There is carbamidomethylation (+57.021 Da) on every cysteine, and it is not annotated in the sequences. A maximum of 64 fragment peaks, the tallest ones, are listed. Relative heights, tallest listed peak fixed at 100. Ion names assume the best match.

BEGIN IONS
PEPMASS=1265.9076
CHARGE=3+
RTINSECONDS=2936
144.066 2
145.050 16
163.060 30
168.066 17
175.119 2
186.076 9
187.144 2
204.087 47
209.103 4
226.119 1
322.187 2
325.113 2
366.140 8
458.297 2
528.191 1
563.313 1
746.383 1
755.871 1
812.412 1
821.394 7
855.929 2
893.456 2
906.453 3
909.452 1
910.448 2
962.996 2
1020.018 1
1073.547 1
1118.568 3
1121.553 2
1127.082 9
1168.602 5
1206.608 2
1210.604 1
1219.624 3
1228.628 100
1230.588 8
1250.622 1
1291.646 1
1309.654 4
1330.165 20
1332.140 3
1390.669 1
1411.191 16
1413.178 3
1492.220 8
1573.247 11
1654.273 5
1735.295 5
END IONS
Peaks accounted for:
175.119 → y1
563.313 → y4
821.394 → y6
755.871 → y13++
812.412 → y14++
855.929 → y15++
906.453 → y16++
962.996 → y17++
1020.018 → y18++
187.144 → a2
144.066 → HexNAc fragment oxonium
168.066 → HexNAc-2H2O oxonium
186.076 → HexNAc-H2O oxonium
204.087 → HexNAc oxonium
366.140 → HexHexNAc oxonium
528.191 → Hex2HexNAc oxonium
1127.082 → Y0++
1228.628 → Y1++
1330.165 → Y2++
1411.191 → Y3++
1492.220 → Y4++
1573.247 → Y5++
Top hit: TLN(+1540.53)LTSLSIAFGVDEETMRR with an M+2 precursor
Confidence: strong
Lower-ranked matches: n/a
Formula: C154H257N29O78S; Theoretical neutral mass: 3792.6756 Da; Share of listed intensity explained: 71%; Neutral mass: 3794.701 Da (M+2 peak); Residues whose order the peaks leave open: T1-L2, S8-D14, T17-R19

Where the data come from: Sampled organism(s): Arabidopsis thaliana. Recorded for this sample: strain: Columbia-0; material: germinating seeds; genotype: wild type; extract: total protein, chloroform/methanol precipitation, tryptic digest. Digestion protease: trypsin. Fragment spectra were generated by HCD and measured on Q Exactive HF.